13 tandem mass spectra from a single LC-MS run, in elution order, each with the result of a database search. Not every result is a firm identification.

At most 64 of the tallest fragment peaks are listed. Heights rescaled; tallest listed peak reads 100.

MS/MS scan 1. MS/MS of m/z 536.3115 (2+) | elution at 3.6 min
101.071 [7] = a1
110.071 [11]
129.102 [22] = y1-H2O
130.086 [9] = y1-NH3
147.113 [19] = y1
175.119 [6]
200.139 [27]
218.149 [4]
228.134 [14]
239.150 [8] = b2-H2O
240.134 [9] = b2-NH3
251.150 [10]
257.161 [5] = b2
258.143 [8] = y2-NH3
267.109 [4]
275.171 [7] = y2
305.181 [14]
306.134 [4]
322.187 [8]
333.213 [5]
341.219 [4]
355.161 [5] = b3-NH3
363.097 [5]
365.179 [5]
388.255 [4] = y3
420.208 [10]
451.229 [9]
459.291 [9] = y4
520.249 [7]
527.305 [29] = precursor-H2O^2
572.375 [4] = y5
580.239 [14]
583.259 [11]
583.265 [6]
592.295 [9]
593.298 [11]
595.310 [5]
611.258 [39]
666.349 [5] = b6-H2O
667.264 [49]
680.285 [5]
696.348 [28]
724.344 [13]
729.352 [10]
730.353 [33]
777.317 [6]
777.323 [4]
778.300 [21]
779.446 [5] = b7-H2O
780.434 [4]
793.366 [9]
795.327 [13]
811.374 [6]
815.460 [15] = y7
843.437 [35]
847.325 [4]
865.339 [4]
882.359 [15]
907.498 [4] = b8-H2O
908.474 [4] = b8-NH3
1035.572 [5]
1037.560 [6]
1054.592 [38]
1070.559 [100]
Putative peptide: QKDQLAIQK
Estimated confidence: secure, 99%
Calculated mass: 1070.6084 Da
Mass error: +0.0 ppm
Bonds covered: 6 of 8
Neutral mass: 1070.608 Da
Probable second peptide in the scan: LAHEC[Carbamidomethyl]LSQSC[Carbamidomethyl]DSAK, charge 3, m/z 535.91; its peaks: y2 218.149, y3 305.181, b3 322.187, y4 420.208, b4 451.229, y5 580.239, b5 611.258, b6 724.344, y7 795.327, b7 811.374, y8 882.359

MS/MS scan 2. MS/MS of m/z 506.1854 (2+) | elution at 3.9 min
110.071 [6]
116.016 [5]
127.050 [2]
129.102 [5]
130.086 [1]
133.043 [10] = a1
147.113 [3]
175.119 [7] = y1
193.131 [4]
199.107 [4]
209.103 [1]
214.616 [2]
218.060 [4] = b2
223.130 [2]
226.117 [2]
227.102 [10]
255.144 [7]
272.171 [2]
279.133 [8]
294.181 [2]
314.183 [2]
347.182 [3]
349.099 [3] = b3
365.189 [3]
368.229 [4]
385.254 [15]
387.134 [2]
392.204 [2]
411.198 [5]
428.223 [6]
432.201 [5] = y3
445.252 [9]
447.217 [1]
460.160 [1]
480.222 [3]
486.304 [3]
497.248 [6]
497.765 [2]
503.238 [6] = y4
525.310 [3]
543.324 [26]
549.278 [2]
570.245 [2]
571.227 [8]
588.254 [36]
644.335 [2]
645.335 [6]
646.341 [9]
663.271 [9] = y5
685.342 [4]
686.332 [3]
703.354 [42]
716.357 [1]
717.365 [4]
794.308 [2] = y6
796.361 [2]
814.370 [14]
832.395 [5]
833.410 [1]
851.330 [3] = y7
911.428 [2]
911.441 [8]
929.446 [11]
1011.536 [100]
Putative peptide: C[Carbamidomethyl]GMC[Carbamidomethyl]APC[Carbamidomethyl]R
Estimated confidence: probable, 85%
Calculated mass: 1010.3554 Da
Mass error: +0.8 ppm
Bonds covered: 6 of 7
Neutral mass: 1010.356 Da

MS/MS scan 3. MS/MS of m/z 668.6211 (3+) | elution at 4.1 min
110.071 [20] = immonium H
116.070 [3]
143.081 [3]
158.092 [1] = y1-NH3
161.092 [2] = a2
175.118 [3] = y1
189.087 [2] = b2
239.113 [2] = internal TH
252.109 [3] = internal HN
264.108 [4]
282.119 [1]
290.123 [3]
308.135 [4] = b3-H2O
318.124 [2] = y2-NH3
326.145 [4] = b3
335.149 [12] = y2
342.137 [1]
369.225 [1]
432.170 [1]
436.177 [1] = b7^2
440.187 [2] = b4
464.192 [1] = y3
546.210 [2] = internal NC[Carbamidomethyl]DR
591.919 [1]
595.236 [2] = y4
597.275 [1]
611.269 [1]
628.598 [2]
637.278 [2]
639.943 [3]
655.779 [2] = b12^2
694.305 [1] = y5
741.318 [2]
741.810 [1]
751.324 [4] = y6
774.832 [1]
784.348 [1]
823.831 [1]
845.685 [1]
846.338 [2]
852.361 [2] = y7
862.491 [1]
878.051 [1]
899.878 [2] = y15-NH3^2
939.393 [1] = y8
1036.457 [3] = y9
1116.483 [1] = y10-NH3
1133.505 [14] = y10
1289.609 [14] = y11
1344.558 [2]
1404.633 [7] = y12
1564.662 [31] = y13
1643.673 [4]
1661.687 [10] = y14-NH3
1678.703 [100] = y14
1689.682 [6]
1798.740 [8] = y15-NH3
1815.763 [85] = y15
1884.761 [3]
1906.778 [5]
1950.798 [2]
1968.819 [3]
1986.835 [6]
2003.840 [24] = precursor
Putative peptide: STHNC[Carbamidomethyl]DRPPSTGVMEC[Carbamidomethyl]R
Estimated confidence: secure, 99%
Calculated mass: 2002.8408 Da
Mass error: +0.4 ppm
Bonds covered: 15 of 16
Neutral mass: 2002.841 Da

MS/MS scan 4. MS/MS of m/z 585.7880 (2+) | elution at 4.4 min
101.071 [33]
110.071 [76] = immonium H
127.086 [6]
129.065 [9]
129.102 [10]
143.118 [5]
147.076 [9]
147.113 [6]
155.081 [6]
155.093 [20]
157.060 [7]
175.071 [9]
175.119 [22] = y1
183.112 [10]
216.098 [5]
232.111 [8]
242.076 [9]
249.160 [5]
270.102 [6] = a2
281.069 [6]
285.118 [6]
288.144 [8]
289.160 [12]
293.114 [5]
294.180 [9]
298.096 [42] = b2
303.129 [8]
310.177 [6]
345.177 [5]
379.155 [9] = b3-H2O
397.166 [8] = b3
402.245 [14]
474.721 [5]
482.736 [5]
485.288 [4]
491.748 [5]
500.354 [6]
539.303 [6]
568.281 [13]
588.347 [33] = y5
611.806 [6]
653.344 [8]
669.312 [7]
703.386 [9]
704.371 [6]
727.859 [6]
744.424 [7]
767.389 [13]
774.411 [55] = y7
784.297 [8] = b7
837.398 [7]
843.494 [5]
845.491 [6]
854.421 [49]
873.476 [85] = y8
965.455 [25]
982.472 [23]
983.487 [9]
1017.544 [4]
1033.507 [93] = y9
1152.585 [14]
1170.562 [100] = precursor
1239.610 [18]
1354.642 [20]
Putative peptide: HC[Carbamidomethyl]VADSNIVR
Estimated confidence: secure, 99%
Calculated mass: 1169.5611 Da
Mass error: +0.3 ppm
Bonds covered: 6 of 9
Neutral mass: 1169.561 Da

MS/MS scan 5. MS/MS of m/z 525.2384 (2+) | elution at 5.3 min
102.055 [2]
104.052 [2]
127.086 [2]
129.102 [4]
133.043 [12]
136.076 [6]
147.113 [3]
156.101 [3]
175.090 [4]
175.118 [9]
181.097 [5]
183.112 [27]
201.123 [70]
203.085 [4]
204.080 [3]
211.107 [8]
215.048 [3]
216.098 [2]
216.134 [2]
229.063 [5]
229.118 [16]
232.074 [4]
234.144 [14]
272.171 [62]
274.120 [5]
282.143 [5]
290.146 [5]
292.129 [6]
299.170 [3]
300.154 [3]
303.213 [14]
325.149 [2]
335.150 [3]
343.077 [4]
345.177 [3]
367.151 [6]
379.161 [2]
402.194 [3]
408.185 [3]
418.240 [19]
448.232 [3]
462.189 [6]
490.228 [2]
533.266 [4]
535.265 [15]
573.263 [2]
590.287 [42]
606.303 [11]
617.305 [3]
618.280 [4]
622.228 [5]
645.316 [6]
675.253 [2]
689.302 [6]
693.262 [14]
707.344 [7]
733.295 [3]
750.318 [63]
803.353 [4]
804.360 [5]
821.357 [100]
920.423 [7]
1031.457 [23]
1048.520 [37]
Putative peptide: not identified
Neutral mass: 1048.462 Da

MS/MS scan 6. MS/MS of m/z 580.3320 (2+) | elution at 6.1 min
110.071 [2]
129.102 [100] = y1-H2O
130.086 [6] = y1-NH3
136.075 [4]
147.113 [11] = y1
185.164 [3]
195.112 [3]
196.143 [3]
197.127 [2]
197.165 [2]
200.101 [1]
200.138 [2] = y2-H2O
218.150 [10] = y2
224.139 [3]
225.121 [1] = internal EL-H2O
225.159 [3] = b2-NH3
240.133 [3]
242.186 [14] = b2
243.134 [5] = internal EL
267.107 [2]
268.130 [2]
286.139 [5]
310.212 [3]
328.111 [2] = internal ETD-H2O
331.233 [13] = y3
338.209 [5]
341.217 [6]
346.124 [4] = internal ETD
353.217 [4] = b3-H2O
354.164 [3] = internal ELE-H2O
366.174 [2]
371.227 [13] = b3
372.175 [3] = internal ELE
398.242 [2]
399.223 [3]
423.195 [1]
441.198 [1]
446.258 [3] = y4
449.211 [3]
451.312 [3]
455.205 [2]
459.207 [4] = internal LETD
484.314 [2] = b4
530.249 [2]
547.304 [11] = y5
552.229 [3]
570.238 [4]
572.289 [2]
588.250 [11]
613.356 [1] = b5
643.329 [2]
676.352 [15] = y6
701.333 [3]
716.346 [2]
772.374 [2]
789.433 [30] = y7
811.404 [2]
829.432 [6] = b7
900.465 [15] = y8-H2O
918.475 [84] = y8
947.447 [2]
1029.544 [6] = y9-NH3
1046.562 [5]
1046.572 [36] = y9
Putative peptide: LKELETDIAK
Estimated confidence: secure, 99%
Calculated mass: 1158.6496 Da
Mass error: -0.1 ppm
Bonds covered: 9 of 9
Neutral mass: 1158.649 Da

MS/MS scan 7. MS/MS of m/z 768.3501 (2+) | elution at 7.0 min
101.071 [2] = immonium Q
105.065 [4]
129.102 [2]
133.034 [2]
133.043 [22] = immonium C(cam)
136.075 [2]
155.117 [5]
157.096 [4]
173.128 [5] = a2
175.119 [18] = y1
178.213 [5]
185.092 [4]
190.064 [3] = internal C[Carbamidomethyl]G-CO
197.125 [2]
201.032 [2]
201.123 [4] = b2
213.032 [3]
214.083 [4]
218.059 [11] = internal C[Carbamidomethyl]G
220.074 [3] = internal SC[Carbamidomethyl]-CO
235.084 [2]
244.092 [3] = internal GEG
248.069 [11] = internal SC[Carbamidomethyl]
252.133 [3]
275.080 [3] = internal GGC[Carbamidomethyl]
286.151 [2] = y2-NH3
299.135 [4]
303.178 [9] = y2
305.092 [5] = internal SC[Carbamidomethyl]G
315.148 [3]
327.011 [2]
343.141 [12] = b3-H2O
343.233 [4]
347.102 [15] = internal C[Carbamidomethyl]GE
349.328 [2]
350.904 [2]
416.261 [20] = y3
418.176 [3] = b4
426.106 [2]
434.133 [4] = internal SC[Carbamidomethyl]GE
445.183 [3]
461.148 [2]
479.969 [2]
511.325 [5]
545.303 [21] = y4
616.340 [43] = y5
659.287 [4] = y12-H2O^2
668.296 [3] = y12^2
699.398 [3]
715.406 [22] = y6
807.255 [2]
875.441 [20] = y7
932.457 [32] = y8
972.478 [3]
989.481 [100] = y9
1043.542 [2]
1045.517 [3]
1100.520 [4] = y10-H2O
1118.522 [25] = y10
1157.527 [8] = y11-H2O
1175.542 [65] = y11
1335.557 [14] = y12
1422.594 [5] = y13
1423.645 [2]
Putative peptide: LSC[Carbamidomethyl]GEGGC[Carbamidomethyl]VAELQR
Estimated confidence: secure, 99%
Calculated mass: 1534.6868 Da
Mass error: -0.8 ppm
Bonds covered: 13 of 13
Neutral mass: 1534.686 Da

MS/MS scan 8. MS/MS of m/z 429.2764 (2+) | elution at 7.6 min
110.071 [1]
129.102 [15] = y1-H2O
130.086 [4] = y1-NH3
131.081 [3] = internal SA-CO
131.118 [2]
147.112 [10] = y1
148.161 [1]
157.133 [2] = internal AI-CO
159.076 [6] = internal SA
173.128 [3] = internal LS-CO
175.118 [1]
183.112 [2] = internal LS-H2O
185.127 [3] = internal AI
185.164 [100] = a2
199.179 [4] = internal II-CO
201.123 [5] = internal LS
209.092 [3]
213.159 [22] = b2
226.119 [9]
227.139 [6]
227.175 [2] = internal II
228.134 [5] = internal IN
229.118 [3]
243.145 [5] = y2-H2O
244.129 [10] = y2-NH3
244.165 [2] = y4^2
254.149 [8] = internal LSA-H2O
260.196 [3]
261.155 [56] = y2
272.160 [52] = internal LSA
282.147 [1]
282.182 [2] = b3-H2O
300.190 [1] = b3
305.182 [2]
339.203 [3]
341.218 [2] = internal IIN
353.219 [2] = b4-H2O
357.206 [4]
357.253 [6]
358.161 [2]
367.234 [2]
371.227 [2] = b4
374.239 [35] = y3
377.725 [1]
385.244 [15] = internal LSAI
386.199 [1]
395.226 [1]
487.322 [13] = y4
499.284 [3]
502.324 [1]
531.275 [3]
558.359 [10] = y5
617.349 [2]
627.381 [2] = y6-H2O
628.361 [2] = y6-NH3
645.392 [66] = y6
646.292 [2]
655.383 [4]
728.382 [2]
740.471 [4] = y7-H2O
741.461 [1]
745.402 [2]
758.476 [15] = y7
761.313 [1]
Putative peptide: VLSAIINK
Estimated confidence: secure, 99%
Calculated mass: 856.5382 Da
Mass error: +0.1 ppm
Bonds covered: 7 of 7
Neutral mass: 856.538 Da

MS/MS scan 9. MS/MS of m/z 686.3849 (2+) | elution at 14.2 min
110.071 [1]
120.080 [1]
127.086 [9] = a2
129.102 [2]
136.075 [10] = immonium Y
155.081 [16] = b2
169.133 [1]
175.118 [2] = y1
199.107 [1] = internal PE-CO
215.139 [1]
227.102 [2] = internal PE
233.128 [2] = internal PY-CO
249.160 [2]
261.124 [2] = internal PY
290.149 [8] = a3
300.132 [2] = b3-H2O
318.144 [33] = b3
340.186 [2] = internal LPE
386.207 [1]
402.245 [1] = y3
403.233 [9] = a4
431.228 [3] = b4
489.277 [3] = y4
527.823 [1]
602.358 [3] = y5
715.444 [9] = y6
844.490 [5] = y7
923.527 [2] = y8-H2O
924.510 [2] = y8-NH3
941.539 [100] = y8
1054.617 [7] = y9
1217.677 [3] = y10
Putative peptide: GPYLPELLSNIR
Estimated confidence: secure, 99%
Calculated mass: 1370.7558 Da
Mass error: -0.4 ppm
Bonds covered: 9 of 11
Neutral mass: 1370.755 Da

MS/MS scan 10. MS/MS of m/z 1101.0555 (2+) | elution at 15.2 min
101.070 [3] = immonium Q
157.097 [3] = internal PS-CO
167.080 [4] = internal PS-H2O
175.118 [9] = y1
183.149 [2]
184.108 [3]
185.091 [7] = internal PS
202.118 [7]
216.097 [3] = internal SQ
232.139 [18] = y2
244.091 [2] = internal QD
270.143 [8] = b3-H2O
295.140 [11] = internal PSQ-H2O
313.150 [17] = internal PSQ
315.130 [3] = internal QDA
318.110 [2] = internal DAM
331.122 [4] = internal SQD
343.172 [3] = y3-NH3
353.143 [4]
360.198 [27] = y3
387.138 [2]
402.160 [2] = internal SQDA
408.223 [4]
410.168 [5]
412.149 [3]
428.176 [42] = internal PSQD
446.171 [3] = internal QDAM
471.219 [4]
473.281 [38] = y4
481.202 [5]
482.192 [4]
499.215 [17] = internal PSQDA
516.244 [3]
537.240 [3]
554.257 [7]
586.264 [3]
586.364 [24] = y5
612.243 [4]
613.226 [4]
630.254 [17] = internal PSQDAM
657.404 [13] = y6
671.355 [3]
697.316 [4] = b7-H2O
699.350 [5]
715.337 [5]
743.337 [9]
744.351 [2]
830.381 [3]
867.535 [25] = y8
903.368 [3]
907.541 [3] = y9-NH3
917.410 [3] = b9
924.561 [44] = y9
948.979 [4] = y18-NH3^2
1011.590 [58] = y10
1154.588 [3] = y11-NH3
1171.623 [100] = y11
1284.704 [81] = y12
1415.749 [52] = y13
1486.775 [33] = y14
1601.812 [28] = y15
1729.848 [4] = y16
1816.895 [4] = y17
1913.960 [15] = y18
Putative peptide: SSLPSQDAMLC[Carbamidomethyl]SGPLAIIQGR
Estimated confidence: secure, 99%
Calculated mass: 2200.0980 Da
Mass error: -0.7 ppm
Bonds covered: 17 of 20
Neutral mass: 2200.096 Da

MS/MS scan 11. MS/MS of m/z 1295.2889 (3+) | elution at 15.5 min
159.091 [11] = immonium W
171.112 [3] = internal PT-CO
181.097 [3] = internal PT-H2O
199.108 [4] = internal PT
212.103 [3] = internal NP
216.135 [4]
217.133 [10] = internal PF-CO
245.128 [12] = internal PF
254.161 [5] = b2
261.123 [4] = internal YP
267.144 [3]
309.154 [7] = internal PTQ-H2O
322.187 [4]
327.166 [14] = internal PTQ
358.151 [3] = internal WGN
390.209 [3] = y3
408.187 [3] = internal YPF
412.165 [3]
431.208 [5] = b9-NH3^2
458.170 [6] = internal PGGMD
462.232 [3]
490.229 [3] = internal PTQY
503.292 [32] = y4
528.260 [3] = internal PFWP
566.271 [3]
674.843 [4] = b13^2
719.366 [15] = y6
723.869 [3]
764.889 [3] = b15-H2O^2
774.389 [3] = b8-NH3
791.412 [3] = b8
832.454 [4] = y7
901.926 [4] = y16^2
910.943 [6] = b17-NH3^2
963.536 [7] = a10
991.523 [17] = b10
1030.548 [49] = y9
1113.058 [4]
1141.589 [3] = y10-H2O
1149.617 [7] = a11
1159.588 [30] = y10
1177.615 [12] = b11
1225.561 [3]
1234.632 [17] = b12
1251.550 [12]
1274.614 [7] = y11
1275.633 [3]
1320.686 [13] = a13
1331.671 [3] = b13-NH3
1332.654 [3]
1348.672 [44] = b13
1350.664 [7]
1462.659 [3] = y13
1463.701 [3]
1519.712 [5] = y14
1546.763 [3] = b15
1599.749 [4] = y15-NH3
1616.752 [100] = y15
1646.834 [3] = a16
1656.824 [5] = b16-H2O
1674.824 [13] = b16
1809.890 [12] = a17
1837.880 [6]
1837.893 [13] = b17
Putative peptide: RPPGPASQSLWGNPTQYPFWPGGMDEPTITDLNTR
Estimated confidence: secure, 99%
Calculated mass: 3882.8424 Da
Mass error: +0.6 ppm
Bonds covered: 20 of 34
Neutral mass: 3882.845 Da

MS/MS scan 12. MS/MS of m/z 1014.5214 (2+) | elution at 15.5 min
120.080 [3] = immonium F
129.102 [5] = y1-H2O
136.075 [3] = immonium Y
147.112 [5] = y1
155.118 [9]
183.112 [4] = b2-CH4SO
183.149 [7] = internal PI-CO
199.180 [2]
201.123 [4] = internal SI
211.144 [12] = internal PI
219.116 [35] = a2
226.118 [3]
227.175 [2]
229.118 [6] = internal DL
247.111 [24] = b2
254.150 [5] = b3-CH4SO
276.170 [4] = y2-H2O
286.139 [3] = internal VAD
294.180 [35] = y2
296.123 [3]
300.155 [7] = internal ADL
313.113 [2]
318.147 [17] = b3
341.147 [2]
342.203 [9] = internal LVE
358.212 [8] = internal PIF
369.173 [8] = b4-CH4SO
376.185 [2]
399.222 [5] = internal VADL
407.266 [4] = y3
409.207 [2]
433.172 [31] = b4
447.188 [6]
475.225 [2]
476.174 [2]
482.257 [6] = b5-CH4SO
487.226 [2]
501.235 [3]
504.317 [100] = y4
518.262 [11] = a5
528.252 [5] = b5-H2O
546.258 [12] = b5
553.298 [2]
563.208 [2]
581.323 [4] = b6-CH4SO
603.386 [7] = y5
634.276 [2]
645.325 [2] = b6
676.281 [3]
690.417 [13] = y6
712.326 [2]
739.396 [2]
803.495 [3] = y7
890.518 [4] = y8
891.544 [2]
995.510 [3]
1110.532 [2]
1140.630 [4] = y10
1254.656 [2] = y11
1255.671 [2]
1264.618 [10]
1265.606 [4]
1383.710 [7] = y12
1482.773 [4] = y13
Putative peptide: M[Oxidation]VADLVENSYSISVPIFK
Estimated confidence: secure, 99%
Calculated mass: 2027.0285 Da
Mass error: -0.1 ppm
Bonds covered: 15 of 17
Neutral mass: 2027.028 Da

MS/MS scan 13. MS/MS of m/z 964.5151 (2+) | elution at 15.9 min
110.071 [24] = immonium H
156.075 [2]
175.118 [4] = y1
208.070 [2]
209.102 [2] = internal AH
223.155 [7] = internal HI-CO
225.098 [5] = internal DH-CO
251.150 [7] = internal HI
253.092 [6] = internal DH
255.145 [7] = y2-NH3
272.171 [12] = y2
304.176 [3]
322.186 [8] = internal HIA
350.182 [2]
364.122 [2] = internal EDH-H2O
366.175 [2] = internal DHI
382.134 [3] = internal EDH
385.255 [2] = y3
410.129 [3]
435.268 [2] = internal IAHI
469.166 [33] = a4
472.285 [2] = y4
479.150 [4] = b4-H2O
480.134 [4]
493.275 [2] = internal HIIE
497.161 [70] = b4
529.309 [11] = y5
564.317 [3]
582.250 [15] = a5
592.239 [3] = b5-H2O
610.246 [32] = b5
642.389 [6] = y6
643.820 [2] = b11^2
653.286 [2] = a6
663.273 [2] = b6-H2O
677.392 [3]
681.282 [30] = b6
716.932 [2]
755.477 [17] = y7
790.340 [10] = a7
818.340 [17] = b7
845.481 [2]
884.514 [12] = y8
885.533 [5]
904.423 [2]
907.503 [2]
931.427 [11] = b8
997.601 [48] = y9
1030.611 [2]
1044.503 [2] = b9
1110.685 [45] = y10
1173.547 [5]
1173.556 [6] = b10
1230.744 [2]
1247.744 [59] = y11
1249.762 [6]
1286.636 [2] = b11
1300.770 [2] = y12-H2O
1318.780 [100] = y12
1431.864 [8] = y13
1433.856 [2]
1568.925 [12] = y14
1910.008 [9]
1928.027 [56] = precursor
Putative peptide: DEDHIAHIIELLGSIPR
Estimated confidence: secure, 99%
Calculated mass: 1927.0163 Da
Mass error: -0.4 ppm
Bonds covered: 14 of 16
Neutral mass: 1927.016 Da

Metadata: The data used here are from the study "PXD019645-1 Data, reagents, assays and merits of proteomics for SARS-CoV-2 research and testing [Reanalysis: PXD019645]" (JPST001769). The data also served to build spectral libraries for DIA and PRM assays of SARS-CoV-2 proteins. Protein cleavage by trypsin. What were the spectra measured on? Orbitrap Fusion Lumos.